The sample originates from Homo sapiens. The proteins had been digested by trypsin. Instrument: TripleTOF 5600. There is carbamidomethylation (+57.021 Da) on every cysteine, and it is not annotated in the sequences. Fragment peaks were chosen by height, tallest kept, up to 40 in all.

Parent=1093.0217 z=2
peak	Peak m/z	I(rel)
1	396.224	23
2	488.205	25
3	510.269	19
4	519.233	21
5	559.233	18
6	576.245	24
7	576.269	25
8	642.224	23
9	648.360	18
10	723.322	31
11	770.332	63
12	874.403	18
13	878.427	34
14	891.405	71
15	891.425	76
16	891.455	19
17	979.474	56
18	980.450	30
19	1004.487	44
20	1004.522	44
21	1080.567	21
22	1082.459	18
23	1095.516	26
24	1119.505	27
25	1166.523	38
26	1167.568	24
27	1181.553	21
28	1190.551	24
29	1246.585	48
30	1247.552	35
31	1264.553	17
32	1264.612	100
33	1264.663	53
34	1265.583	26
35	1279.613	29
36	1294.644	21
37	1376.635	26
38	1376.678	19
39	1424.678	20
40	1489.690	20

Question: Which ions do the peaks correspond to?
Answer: 519.233 y4; 576.245 y5; 723.322 y6; 891.405 y8; 1004.487 y9; 1119.505 y10; 1190.551 y11; 1376.635 y13; 1489.690 y14; 396.224 b4; 510.269 b6; 1181.553 b13; 1294.644 b14; 559.233 y5-NH3; 874.403 y8-NH3

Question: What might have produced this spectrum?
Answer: {"VPQAGGEGLEGADIPAFGPCSR": "99%"}

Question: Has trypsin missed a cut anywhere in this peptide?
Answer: The peptide contains none.